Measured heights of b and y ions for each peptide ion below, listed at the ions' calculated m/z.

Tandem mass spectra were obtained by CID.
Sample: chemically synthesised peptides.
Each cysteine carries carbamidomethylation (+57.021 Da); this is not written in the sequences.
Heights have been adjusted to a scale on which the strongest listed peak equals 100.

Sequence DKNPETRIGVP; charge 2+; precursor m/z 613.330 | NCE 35
244.129	7	b2
358.172	9	b3
434.748	3	y8++
477.754	2	b8++
491.769	1	y9++
506.265	1	b9++
555.799	100	b10++
584.267	1	b5
642.393	5	y6
771.436	2	y7
841.416	2	b7
868.489	51	y8
954.500	2	b8
982.532	19	y9
1011.522	2	b9
1110.627	10	y10

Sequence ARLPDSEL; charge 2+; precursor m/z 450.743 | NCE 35
132.102	11	y1
228.146	9	b2
261.145	4	y2
277.158	1	b5++
320.674	2	b6++
341.230	14	b3
348.177	6	y3
385.196	44	b7++
415.224	4	y7++
438.282	4	b4
553.309	12	b5
560.256	12	y5
640.341	14	b6
673.340	13	y6
769.384	100	b7

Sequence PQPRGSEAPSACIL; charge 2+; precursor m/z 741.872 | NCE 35
226.119	14	b2
245.186	1	y2
405.217	5	y3
412.206	1	b8++
460.733	1	b9++
479.272	3	b4
504.249	5	b10++
536.294	1	b5
539.767	7	b11++
619.783	100	b12++
623.326	4	b6
629.316	18	y12++
660.339	38	y6
676.325	69	b13++
693.346	2	y13++
731.376	7	y7
752.369	17	b7
823.406	67	b8
920.458	3	b9
1004.472	2	y10
1007.490	4	b10
1078.528	24	b11
1238.558	4	b12
1257.626	37	y12